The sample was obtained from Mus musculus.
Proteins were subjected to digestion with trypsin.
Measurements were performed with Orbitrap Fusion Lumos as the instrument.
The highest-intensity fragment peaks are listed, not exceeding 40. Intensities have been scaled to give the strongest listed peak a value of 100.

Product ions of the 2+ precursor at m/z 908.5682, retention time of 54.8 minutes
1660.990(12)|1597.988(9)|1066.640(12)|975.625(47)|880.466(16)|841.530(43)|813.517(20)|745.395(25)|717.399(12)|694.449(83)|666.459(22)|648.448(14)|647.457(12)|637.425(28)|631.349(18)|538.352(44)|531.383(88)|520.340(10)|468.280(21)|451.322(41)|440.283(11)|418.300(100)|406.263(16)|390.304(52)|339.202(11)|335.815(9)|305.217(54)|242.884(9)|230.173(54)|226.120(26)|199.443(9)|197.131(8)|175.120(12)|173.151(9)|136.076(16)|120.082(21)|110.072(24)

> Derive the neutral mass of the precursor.
1815.122 Da, which is the difference m/z − 1.00728 multiplied by 2.

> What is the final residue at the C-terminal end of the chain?
Lysine, symbol K.

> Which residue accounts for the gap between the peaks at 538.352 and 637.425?
The interval measures 99.073 and matches valine (V), residue mass 99.068.

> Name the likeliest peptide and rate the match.
1. (+304.21)-ILYFPQIVSK(+304.21) (99%)

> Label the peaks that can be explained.
immonium F at 120.082; immonium Y at 136.076; internal PQ at 226.120; tag ion at 305.217; internal PQI at 339.202; a1+ at 390.304; b1+ at 418.300; y1+ at 451.322; y2-H2O+ at 520.340; b2+ at 531.383; y2+ at 538.352; y3+ at 637.425; a3+ at 666.459; b3+ at 694.449; b4+ at 841.530; y6+ at 975.625; b6+ at 1066.640

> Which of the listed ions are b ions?
b1, b2, b3, b4 and b6.

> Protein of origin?
Isochorismatase domain-containing protein 2B (Isoc2b, Q9DCC7), residues 31 to 40.